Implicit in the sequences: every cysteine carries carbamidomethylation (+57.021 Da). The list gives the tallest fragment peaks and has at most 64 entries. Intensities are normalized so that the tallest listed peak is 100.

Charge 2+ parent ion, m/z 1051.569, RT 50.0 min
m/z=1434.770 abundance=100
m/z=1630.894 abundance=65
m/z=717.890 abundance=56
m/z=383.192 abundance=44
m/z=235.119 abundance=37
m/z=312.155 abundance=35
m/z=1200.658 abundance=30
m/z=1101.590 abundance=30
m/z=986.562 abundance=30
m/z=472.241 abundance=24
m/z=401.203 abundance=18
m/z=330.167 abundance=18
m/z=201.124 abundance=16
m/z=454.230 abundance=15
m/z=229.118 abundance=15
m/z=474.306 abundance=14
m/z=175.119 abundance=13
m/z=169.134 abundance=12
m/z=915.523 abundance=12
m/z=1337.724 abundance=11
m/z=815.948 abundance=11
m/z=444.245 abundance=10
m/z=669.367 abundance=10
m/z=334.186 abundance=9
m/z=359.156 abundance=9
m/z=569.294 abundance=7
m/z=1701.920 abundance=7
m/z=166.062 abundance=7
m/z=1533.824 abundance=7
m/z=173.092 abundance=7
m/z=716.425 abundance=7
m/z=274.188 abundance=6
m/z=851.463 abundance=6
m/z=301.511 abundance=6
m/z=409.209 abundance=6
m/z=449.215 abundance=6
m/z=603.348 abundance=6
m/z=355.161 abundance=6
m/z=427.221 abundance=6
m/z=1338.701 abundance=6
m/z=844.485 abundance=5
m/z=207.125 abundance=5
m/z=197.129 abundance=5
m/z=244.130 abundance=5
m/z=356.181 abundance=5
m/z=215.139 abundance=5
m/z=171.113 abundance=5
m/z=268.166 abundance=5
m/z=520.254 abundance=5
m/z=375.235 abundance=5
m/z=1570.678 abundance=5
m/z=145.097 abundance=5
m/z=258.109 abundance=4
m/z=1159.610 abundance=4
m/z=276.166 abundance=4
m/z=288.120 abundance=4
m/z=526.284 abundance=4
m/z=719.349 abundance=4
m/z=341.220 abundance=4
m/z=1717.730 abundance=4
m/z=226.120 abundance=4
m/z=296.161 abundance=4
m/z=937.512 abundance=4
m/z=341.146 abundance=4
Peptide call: DLTAAPVPHVDAAQIEVVTR
ID confidence: 0.99
Modified residues: none | Elemental formula: C92H152N26O30 | Matched intensity: 88% | Bond coverage: 18 of 19 | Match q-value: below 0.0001 | Residues the ladder does not order: D1-L2
Fragment annotation:
* 145.097 = internal TA-CO
* 169.134 = internal PV-CO
* 173.092 = internal TA
* 175.119 = y1
* 197.129 = internal PV
* 201.124 = a2
* 207.125 = internal PH-CO
* 215.139 = internal LT
* 226.120 = internal TAA-H2O
* 229.118 = b2
* 235.119 = internal PH
* 244.130 = internal TAA
* 258.109 = internal DAA
* 268.166 = internal APV
* 276.166 = y2
* 312.155 = b3-H2O
* 330.167 = b3
* 334.186 = internal VPH
* 375.235 = y3
* 383.192 = b4-H2O
* 401.203 = b4
* 444.245 = a5
* 449.215 = internal PHVD
* 454.230 = b5-H2O
* 472.241 = b5
* 474.306 = y4
* 520.254 = internal PHVDA
* 569.294 = b6
* 603.348 = y5
* 669.367 = y12^2
* 716.425 = y6
* 717.890 = y13^2
* 815.948 = y15^2
* 844.485 = y7
* 851.463 = y16^2
* 915.523 = y8
* 937.512 = y18^2
* 986.562 = y9
* 1101.590 = y10
* 1200.658 = y11
* 1337.724 = y12
* 1434.770 = y13
* 1533.824 = y14
* 1630.894 = y15
* 1701.920 = y16

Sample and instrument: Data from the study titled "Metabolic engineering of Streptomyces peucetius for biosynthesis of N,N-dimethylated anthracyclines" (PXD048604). Sampled organism(s): Streptomyces peucetius subsp. caesius. Protease for the digest: trypsin. Setup: Q Exactive HF, HCD.